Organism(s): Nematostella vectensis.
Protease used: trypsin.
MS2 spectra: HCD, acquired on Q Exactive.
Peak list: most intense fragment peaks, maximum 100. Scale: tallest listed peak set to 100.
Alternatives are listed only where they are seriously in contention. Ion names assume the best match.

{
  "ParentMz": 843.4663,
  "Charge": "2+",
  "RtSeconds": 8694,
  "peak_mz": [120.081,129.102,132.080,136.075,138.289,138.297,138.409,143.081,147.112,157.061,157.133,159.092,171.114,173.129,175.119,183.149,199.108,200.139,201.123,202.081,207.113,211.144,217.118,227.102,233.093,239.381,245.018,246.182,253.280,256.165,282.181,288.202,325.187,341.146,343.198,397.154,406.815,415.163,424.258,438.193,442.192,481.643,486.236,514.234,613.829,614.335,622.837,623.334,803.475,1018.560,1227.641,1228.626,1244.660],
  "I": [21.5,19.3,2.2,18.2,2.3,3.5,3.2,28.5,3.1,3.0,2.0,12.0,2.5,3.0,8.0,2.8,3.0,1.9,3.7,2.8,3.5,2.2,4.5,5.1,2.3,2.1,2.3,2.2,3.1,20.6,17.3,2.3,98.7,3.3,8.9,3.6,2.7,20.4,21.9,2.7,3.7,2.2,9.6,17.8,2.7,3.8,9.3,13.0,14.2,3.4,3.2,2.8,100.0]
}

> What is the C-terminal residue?
R, arginine.

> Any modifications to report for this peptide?
Yes, it bears carbamylation on the N-terminus.

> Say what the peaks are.
1244.660: y11; 325.187: b3-H2O; 143.081: b1; 424.258: b4-H2O; 120.081: imm(F); 256.165: b2; 803.475: y7; 623.334: y11++ M+1; 622.837: y11++; 343.198: b3; 175.119: y1; 227.102: int(PE); 614.335: y11-H2O++ M+1; 442.192: int(PENT); 201.123: int(LS); 1018.560: y9; 341.146: int(PEN); 1227.641: y11-NH3; 173.129: int(LS-CO); 199.108: int(TP); 1228.626: b11; 613.829: y11-H2O++; 171.114: int(AV); 288.202: y2

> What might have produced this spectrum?
* [+43.0058]-VLSVPENTPFTAVLR, 0.90